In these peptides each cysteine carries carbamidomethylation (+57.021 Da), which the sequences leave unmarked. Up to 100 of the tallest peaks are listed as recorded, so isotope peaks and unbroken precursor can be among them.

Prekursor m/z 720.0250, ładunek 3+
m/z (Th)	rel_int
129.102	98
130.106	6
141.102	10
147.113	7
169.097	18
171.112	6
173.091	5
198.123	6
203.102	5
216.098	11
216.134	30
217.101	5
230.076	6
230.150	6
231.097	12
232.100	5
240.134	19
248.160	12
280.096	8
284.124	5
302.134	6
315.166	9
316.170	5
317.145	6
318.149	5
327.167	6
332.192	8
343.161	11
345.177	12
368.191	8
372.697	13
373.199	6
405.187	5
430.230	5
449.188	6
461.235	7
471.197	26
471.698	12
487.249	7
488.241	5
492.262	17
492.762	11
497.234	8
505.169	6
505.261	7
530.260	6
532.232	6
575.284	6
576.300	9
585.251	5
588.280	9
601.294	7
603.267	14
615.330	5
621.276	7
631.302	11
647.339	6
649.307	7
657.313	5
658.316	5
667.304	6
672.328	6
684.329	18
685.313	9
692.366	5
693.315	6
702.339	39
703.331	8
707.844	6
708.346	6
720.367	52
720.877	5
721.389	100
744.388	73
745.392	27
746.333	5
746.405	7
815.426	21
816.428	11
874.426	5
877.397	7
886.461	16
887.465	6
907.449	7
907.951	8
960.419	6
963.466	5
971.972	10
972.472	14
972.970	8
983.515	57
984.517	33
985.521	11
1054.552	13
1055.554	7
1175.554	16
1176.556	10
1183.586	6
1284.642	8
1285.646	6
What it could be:
1. SKEGGDATKTEAPAAPAAQETK | high
Modified residues: none
Chemical formula: C89H148N26O36
Explained intensity: 62%
Cleavages seen: 15 of 21
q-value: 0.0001
Protein match: Brain acid soluble protein 1 (BASP1, P80724)
Residues: 142-163
Order not shown by the fragments: S1-K2, G4-T8, Q19-E20
Assigned peaks: y1-H2O at 129.102, y1-H2O 13C at 130.106, int. AP-CO at 141.102, y1 at 147.113, int. AP at 169.097, b3++ at 173.091, b2-H2O at 198.123, int. TE-CO at 203.102, b2 at 216.134, int. GGD at 230.076, y2-H2O at 230.150, int. TE at 231.097, int. TE 13C at 232.100, int. APA at 240.134, y2 at 248.160, int. TEA-H2O at 284.124, int. TEA at 302.134, y6-H2O++ at 315.166, b3-H2O at 327.167, b3 at 345.177, int. PAAQ at 368.191, y7++ at 372.697, y7++ 13C at 373.199, int. KTEA at 430.230, y4-H2O at 487.249, b10++ at 488.241, y10++ at 492.262, y10++ 13C at 492.762, int. PAAQE at 497.234, y4 at 505.261, y5 at 576.300, b12++ at 588.280, y6 at 647.339, b14++ at 672.328, b15++ at 707.844, b15++ 13C at 708.346, y7 at 744.388, y7 13C at 745.392, b8 at 746.333, y8 at 815.426, y8 13C at 816.428, b9 at 874.426, y9 at 886.461, y9 13C at 887.465, y19++ at 907.449, y19++ 13C at 907.951, y20++ at 971.972, y20++ 13C at 972.472, y20++ 13C2 at 972.970, y10 at 983.515, y10 13C at 984.517, y10 13C2 at 985.521, y11 at 1054.552, y11 13C at 1055.554, b12 at 1175.554, b12 13C at 1176.556, y12 at 1183.586, y13 at 1284.642, y13 13C at 1285.646

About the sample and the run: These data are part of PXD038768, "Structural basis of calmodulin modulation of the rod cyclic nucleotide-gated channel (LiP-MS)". The sample was taken from Bos taurus. Limited proteolysis coupled to mass spectrometry (LiP-MS) was used to map structural changes in the rod cyclic nucleotide-gated channel when it binds calmodulin, directly in native bovine rod outer segment membranes. Membrane suspensions were incubated with increasing amounts of calmodulin (0-3 ug) and briefly digested with proteinase K (LiP), or mock-treated with water as trypsin-only controls, in quadruplicates. Protein digestion was performed with trypsin. Mass spectrometer: Orbitrap Exploris 480. Fragmentation method: HCD.